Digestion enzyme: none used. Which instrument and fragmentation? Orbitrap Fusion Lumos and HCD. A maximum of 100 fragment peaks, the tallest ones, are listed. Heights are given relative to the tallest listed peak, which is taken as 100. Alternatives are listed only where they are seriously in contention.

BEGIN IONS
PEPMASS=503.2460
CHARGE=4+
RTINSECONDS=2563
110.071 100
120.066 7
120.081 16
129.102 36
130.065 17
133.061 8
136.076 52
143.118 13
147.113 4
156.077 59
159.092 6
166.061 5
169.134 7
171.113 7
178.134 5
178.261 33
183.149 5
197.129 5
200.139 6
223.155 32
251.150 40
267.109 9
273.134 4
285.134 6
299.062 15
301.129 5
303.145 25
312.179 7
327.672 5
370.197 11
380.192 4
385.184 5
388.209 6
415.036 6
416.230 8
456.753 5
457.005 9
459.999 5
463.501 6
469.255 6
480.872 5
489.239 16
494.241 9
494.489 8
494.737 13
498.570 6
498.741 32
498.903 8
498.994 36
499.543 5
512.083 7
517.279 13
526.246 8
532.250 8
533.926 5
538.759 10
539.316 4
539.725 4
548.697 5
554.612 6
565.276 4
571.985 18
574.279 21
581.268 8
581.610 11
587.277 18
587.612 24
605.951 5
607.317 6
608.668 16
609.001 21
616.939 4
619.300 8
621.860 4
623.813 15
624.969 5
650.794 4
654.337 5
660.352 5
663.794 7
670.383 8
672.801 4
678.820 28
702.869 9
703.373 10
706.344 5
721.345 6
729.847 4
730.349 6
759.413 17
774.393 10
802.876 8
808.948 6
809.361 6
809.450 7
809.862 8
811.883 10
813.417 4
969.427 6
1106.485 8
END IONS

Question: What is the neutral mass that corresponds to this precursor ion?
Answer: Using (m/z − 1.00728) × 4, the mass is 2008.955 Da.

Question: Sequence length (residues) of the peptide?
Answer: 15 residues long.

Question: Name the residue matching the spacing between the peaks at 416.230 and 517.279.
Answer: The residue matching the gap of 101.049 is threonine (T), residue mass 101.048.

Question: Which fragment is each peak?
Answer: 156.077 is y1 +H, 303.145 is y2 +F, 416.230 is y3 +I, 517.279 is y4 +T, 654.337 is y5 +H, 327.672 is y5^2, 385.184 is y6^2 +D, 730.349 is y11^2, 811.883 is y12^2 +Y, 587.277 is y13^3 +H, 624.969 is y14^3 +L, 251.150 is b2 +HL, 388.209 is b3 +H, 678.820 is b10^2, 498.570 is b11^3 +H, 532.250 is b12^3 +T, 285.134 is y2-18, 721.345 is y11-18^2, 802.876 is y12-18^2, 370.197 is b3-18, 223.155 is a2, 498.741 is precursor-18^4, 498.994 is precursor-17^4, 273.134 is internal HY-28, 301.129 is internal HY, 110.071 is imm. H, 120.081 is imm. F, 136.076 is imm. Y, 498.903 is b11^3 isotope, 587.612 is y13^3 isotope

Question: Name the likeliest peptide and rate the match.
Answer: HLHYIERYEDHTIFH (prob. 99%)

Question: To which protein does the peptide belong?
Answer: Small ribosomal subunit protein uS5m (MRPS5, P82675), residues 278 to 292.

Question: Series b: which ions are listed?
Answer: b2, b3, b10, b11 and b12.